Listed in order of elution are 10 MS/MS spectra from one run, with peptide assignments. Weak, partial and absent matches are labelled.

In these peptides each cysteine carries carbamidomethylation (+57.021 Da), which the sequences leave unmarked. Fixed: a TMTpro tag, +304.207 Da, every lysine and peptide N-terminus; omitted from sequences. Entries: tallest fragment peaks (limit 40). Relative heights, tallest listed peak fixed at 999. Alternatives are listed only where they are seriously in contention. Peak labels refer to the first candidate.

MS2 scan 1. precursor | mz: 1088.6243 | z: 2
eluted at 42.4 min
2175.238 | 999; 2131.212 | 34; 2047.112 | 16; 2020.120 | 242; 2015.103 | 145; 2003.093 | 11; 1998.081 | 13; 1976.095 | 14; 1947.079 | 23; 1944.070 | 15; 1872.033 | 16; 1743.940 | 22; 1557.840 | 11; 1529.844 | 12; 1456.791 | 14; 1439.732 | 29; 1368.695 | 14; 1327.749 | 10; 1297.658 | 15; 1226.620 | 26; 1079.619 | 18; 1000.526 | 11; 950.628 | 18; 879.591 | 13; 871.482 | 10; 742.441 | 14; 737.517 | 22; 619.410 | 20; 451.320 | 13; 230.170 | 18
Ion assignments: [(451.320, "y1 +K"), (619.410, "y3 +PA"), (871.482, "y5 +E[Cation:Na]T"), (1000.526, "y6 +E"), (1226.620, "y8 +PE"), (1297.658, "y9 +A"), (1368.695, "y10 +A"), (1439.732, "y11 +A"), (737.517, "b1 +K"), (879.591, "b3 +AA"), (950.628, "b4 +A"), (1456.791, "b8"), (1557.840, "b9 +T"), (1529.844, "a9"), (1079.619, "p-H2O++")]
Sequence: KAAAPEEETPAK with a sodium ion in place of a proton (+21.982 Da) (unlocalised), tentative

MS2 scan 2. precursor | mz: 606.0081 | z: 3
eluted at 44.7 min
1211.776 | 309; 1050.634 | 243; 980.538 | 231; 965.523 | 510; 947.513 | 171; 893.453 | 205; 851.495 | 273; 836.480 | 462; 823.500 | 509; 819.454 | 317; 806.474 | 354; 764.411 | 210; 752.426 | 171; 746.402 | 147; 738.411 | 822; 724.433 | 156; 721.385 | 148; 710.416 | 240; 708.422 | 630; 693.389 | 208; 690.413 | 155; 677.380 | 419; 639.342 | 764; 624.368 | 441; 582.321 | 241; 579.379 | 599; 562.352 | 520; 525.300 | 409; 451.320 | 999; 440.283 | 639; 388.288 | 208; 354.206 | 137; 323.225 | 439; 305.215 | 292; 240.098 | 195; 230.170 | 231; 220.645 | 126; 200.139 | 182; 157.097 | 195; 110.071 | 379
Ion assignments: [(451.320, "y1 +K"), (579.379, "y2 +Q"), (708.422, "y3 +E"), (836.480, "y4 +Q"), (965.523, "y5 +E"), (624.368, "b3 +VGY"), (738.411, "b4 +N"), (851.495, "b5 +I"), (980.538, "b6 +E"), (562.352, "y2-NH3"), (690.413, "y3-H2O"), (819.454, "y4-NH3"), (947.513, "y5-H2O"), (721.385, "b4-NH3"), (710.416, "a4"), (823.500, "a5"), (305.215, "cleaved tag")]
Sequence: VGYNIEQEQK, firm
Calculated monoisotopic mass: 1815.0024 Da | Explained intensity: 53% | Protein's organism: Rattus norvegicus | Cleavage: one end was not made by the enzyme

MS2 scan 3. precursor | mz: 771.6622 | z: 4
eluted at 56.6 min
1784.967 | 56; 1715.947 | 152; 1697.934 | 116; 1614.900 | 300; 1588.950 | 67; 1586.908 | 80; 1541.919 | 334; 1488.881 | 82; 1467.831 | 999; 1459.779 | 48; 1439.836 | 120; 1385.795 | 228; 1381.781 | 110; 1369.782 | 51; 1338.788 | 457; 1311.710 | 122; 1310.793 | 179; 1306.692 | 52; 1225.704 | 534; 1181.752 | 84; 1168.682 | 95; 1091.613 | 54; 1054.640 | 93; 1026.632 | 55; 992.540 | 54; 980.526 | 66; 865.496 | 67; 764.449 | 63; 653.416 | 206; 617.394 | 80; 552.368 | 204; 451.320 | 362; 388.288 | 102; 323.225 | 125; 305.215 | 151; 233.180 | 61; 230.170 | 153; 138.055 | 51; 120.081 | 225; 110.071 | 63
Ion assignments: [(451.320, "y1 +K"), (552.368, "y2 +T"), (653.416, "y3 +T"), (1054.640, "b4"), (1168.682, "b5 +N"), (1225.704, "b6 +G"), (1338.788, "b7 +L"), (1467.831, "b8 +E"), (1614.900, "b9 +F"), (1715.947, "b10 +T"), (1784.967, "b11 +S[Dehydrated]"), (764.449, "y4-H2O"), (865.496, "y5-H2O"), (980.526, "y6-NH3"), (1697.934, "b10-H2O"), (1310.793, "a7"), (1439.836, "a8"), (1586.908, "a9"), (120.081, "imm F"), (305.215, "cleaved tag")]
Sequence: TKSENGLEFTS[Dehydrated]SGSANTETTK, speculative; alternatively TKSENGLEFTSSGSANTE[Dehydrated]TTK, speculative; alternatively TKSENGLEFTSSGSANT[Dehydrated]ETTK, speculative; alternatively TKSENGLEFTSS[Dehydrated]GSANTETTK, speculative

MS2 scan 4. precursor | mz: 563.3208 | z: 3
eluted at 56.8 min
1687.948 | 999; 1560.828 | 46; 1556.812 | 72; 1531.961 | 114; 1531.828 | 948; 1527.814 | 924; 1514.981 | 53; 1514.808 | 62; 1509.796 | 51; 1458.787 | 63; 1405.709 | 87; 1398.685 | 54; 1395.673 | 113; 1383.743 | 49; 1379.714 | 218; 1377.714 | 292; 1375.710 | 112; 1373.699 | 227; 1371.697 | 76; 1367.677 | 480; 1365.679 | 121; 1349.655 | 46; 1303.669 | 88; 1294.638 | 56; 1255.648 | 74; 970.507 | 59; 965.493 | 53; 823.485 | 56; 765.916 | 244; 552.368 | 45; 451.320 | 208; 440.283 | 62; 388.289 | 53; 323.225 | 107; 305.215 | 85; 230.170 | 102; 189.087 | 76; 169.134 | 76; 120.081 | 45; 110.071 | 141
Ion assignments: [(451.320, "y1 +K"), (1687.948, "p"), (305.215, "cleaved tag")]
Sequence: GPSPVSSEGIK plus a sodium ion in place of a proton (+21.982 Da), site not determined, tentative

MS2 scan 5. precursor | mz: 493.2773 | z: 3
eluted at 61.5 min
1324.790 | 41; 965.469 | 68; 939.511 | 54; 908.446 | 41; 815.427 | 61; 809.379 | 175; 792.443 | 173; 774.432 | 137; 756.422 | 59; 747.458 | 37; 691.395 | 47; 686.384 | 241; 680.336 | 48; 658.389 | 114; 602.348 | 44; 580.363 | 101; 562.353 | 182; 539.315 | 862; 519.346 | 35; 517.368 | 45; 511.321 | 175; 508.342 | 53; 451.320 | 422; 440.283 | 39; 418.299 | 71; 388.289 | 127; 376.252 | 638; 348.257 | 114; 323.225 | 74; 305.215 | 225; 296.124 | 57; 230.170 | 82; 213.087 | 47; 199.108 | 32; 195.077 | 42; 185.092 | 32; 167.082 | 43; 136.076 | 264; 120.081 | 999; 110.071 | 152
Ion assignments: [(451.320, "y1 +K"), (580.363, "y2 +E"), (792.443, "y4 +ET[Dehydrated]"), (939.511, "y5 +F"), (376.252, "b1 +A"), (539.315, "b2 +Y"), (686.384, "b3 +F"), (815.427, "b4 +E"), (562.353, "y2-H2O"), (774.432, "y4-H2O"), (348.257, "a1"), (511.321, "a2"), (658.389, "a3"), (185.092, "internal ET[Dehydrated]-CO"), (195.077, "internal ET[Dehydrated]-H2O"), (213.087, "internal ET[Dehydrated]"), (120.081, "imm F"), (136.076, "imm Y"), (305.215, "cleaved tag")]
Sequence: AYFET[Dehydrated]EK, good
Calculated monoisotopic mass: 1476.8110 Da | Explained intensity: 78%

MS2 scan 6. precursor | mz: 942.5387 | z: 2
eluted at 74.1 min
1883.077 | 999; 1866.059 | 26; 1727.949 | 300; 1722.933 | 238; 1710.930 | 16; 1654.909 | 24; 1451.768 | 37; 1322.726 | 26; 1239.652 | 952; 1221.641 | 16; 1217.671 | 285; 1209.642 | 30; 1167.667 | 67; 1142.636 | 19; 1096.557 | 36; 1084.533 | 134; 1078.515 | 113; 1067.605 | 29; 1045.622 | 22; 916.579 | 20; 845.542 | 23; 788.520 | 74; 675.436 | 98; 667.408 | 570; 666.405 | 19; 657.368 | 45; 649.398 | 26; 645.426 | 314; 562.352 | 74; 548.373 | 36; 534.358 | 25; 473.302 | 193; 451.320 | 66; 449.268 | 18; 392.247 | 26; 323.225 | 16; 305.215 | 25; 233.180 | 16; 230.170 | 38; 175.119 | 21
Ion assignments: [(451.320, "y1 +K"), (548.373, "y2 +P"), (645.426, "y3 +P"), (1096.557, "y8"), (1209.642, "y9 +I"), (1322.726, "y10 +I"), (392.247, "b1 +S"), (449.268, "b2 +G"), (562.352, "b3 +I"), (675.436, "b4 +I"), (788.520, "b5 +I"), (845.542, "b6 +G"), (916.579, "b7 +A"), (1045.622, "b8 +E"), (1239.652, "b10 +GD[Cation:Na]"), (1221.641, "b10-H2O"), (534.358, "a3"), (305.215, "cleaved tag")]
Sequence: SGIIIGAEGDPPK with a sodium ion in place of a proton (+21.982 Da); the site is not settled, good
Protein's organism: Rattus norvegicus

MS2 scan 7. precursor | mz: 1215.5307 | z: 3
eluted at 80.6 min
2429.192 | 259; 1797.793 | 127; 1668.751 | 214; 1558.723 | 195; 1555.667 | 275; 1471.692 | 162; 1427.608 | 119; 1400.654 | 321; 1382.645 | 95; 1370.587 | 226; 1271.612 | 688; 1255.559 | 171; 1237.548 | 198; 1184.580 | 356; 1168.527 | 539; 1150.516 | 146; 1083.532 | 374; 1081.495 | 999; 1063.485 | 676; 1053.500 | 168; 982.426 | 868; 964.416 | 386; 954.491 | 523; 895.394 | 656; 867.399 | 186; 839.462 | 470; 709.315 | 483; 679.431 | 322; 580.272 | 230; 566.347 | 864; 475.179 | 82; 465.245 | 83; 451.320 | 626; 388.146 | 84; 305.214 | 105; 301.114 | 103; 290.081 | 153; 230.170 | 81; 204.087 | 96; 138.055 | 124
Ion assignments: [(451.320, "y1 +K"), (566.347, "y2 +D"), (679.431, "y3 +I"), (839.462, "y4 +C"), (954.491, "y5 +D"), (1083.532, "y6 +E"), (1184.580, "y7 +T"), (1271.612, "y8 +S"), (1400.654, "y9 +E"), (1471.692, "y10 +A"), (1558.723, "y11 +S"), (465.245, "b1 +C"), (580.272, "b2 +D"), (709.315, "b3 +E"), (895.394, "b4 +W"), (982.426, "b5 +S"), (1081.495, "b6 +V"), (1168.527, "b7 +S"), (1255.559, "b8 +S"), (1370.587, "b9 +N[Deamidated]"), (1427.608, "b10 +G"), (1555.667, "b11 +Q"), (1668.751, "b12 +I"), (1797.793, "b13 +E"), (1382.645, "y9-H2O"), (964.416, "b5-H2O"), (1063.485, "b6-H2O"), (1150.516, "b7-H2O"), (1237.548, "b8-H2O"), (867.399, "a4"), (1053.500, "a6"), (290.081, "internal EC"), (301.114, "internal N[Deamidated]GQ"), (388.146, "internal SN[Deamidated]GQ"), (305.214, "cleaved tag")]
Sequence: CDEWSVSSN[Deamidated]GQIECESAESTEDCIDK, firm
Calculated monoisotopic mass: 3643.5733 Da | Explained intensity: 95%

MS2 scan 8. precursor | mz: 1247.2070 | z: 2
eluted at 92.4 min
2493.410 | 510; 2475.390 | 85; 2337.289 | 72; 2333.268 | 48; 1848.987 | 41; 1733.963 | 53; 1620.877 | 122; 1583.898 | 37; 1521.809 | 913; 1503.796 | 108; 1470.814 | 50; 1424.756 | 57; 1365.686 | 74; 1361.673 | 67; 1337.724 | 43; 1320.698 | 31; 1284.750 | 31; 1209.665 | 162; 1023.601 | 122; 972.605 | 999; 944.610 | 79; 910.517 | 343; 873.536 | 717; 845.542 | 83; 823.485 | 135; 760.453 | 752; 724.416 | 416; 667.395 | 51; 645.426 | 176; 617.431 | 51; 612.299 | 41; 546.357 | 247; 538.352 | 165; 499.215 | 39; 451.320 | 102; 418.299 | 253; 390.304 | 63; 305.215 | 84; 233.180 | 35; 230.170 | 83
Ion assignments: [(451.320, "y1 +K"), (538.352, "y2 +S"), (667.395, "y3 +E"), (724.416, "y4 +G"), (823.485, "y5 +V"), (910.517, "y6 +S"), (1023.601, "y7 +I"), (1209.665, "y9 +GE"), (1337.724, "y10 +Q"), (1424.756, "y11 +S"), (1521.809, "y12 +P"), (1620.877, "y13 +V"), (1733.963, "y14 +I"), (1848.987, "y15 +D"), (418.299, "b1 +L"), (546.357, "b2 +Q"), (645.426, "b3 +V"), (760.453, "b4 +D"), (873.536, "b5 +I"), (972.605, "b6 +V"), (1284.750, "b9 +PSQ"), (1470.814, "b11 +GE"), (1583.898, "b12 +I"), (1320.698, "y10-NH3"), (1503.796, "y12-H2O"), (390.304, "a1"), (617.431, "a3"), (845.542, "a5"), (944.610, "a6"), (2493.410, "p"), (499.215, "internal PSQGE"), (612.299, "internal PSQGEI"), (305.215, "cleaved tag")]
Sequence: LQVDIVPSQGEISVGESK, firm
Calculated monoisotopic mass: 2492.3983 Da | Explained intensity: 94% | Protein's organism: Rattus norvegicus | Cleavage: one end was not made by the enzyme

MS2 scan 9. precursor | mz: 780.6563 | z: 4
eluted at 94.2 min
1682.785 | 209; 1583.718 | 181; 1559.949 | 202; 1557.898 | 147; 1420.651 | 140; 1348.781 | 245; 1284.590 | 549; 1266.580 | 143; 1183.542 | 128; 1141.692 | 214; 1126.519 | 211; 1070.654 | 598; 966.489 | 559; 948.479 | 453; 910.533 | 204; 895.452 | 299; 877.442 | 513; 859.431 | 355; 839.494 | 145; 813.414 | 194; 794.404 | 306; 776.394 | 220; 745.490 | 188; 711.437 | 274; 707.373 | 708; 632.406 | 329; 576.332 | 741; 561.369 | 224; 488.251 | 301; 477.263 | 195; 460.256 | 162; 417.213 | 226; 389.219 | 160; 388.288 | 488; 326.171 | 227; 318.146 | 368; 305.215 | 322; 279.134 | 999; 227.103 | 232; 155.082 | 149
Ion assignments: [(279.134, "y2 +PY"), (711.437, "y3 +K"), (839.494, "y4 +Q"), (910.533, "y5 +A"), (1348.781, "y9"), (477.263, "b2 +GD"), (576.332, "b3 +V"), (707.373, "b4 +M"), (794.404, "b5 +S"), (895.452, "b6 +T"), (966.489, "b7 +A"), (1126.519, "b8 +C"), (1183.542, "b9 +G"), (1284.590, "b10 +T"), (877.442, "b6-H2O"), (948.479, "b7-H2O"), (1266.580, "b10-H2O"), (1420.651, "b12-H2O"), (1583.718, "b13-H2O"), (1682.785, "b14-H2O"), (776.394, "p-NH3++++"), (155.082, "internal PG"), (227.103, "internal PE"), (318.146, "internal VMS"), (326.171, "internal PEV"), (417.213, "internal PGYV"), (488.251, "internal PGYVA"), (561.369, "internal QK"), (632.406, "internal AQK"), (745.490, "internal LAQK"), (305.215, "cleaved tag")]
Sequence: GDVMSTACGTPGYVAPEVLAQKPY, firm
Calculated monoisotopic mass: 3118.5964 Da | Explained intensity: 80% | Protein's organism: Rattus norvegicus | Cleavage: one end was not made by the enzyme

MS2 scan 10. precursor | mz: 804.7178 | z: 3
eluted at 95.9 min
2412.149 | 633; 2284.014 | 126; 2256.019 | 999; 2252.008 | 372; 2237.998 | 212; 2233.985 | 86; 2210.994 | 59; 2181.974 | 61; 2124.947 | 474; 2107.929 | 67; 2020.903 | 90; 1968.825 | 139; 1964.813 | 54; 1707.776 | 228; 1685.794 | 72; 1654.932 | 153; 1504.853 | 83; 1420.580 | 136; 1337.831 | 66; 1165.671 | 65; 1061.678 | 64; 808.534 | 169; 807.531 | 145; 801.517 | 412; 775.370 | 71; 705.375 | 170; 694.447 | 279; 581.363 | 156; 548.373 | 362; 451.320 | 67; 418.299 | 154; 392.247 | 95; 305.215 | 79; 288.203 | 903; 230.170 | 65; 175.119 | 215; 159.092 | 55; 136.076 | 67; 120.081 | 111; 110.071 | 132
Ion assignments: [(175.119, "y1 +R"), (288.203, "y2 +I"), (775.370, "y7"), (1707.776, "y14"), (2020.903, "y17 +PTD"), (392.247, "b1 +S"), (705.375, "b4 +PTD"), (2124.947, "b16"), (2107.929, "b16-NH3"), (2412.149, "p"), (120.081, "imm F"), (136.076, "imm Y"), (159.092, "imm W"), (305.215, "cleaved tag")]
Sequence: SPTDWALFTYEGNSNDIR plus a sodium ion in place of a proton (+21.982 Da), site not determined, tentative

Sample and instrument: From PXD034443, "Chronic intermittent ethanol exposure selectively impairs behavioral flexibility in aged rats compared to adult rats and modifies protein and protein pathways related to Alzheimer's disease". The biological material was derived from Rattus norvegicus. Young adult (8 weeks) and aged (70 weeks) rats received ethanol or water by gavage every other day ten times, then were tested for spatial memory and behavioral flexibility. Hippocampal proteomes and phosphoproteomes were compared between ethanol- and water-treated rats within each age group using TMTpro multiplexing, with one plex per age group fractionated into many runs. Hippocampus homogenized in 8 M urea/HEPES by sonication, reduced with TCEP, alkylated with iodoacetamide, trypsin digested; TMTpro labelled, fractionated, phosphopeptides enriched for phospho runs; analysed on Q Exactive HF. Cleavage enzyme: trypsin. Note that the instrument was Q Exactive HF.